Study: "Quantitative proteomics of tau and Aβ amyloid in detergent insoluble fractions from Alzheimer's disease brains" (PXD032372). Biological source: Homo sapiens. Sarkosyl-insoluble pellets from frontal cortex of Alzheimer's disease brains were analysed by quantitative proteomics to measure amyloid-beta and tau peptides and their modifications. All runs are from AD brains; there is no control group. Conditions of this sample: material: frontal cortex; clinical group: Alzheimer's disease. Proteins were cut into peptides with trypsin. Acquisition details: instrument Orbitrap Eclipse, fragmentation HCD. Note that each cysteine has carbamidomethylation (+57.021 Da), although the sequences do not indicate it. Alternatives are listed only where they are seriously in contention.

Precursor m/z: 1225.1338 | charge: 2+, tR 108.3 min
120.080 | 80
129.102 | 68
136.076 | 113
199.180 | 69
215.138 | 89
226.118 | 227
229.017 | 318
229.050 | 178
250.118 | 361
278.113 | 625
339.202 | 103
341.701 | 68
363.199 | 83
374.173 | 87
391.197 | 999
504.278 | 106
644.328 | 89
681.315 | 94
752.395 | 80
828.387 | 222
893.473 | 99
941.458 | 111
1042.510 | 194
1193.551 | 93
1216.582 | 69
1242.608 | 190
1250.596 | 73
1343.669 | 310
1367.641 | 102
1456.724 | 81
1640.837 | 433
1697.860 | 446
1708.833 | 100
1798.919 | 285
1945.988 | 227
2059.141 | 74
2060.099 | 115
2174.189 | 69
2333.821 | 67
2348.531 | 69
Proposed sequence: NYIIFTGPSITSLTLFEEFEK (secure, 99%)
Matched intensity: 72%
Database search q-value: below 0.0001
Protein: PiggyBac transposable element-derived protein 5 (PGBD5, Q8N414)
Location: 337-357
Organism: Homo sapiens
Measured neutral mass: 2448.253 Da
Residues whose order the peaks leave open: N1-Y2, P8-I10, S12-L13, E17-K21
What each peak is: 681.315 = y5, 828.387 = y6, 941.458 = y7, 1042.510 = y8, 1242.608 = y10, 1343.669 = y11, 1640.837 = y14, 1697.860 = y15, 1798.919 = y16, 1945.988 = y17, 278.113 = b2, 391.197 = b3, 504.278 = b4, 752.395 = b6, 129.102 = y1-18, 374.173 = b3-17, 250.118 = a2, 363.199 = a3, 215.138 = internal-IT, 120.080 = imm(F), 136.076 = imm(Y)